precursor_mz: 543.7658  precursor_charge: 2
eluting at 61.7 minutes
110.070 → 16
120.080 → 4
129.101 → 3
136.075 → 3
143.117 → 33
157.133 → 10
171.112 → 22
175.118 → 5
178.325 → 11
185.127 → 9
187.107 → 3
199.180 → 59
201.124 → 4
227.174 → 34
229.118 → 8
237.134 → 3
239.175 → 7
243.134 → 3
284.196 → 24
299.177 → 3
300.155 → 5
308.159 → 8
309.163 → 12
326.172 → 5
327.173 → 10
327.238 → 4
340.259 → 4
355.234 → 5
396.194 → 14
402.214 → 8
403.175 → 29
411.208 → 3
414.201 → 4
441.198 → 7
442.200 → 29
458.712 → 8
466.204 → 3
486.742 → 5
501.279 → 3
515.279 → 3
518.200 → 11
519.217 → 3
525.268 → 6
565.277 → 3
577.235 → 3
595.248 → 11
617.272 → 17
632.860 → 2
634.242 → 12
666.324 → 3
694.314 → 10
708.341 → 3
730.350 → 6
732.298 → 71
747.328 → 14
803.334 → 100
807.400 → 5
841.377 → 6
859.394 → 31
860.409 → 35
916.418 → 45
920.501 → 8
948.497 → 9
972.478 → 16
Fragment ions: y1 +R (175.118), y2 +C[+125.0477] (403.175), y3 +D (518.200), y4 +V (617.272), y5 +D (732.298), y6 +A (803.334), y7 +L (916.418), y7²⁺ (458.712), b2 +GL (171.112), b3 +L (284.196), b4 +A (355.234), a2 (143.117), a4 (327.238), int(LA-CO) (157.133), int(LA) (185.127), int(LL-CO) (199.180), int(LL) (227.174), int(LAD) (300.155)
Best candidate: GLLADVDC[+125.0477]R
Confidence in the match: 99%
Chemical formula: C45H75N13O16S
Calculated monoisotopic mass: 1085.5175 Da
Intensity explained: 57%
Order taken from the database: G1-L2

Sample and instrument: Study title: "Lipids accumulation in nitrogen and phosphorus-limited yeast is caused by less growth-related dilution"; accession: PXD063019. The study covers Yarrowia lipolytica and Rhodotorula toruloides. Sample details: strain: IFO0880; material: cells; method: label-free data-dependent acquisition, Orbitrap Fusion Lumos. The enzyme used for digestion was trypsin. Tandem mass spectra were obtained by HCD.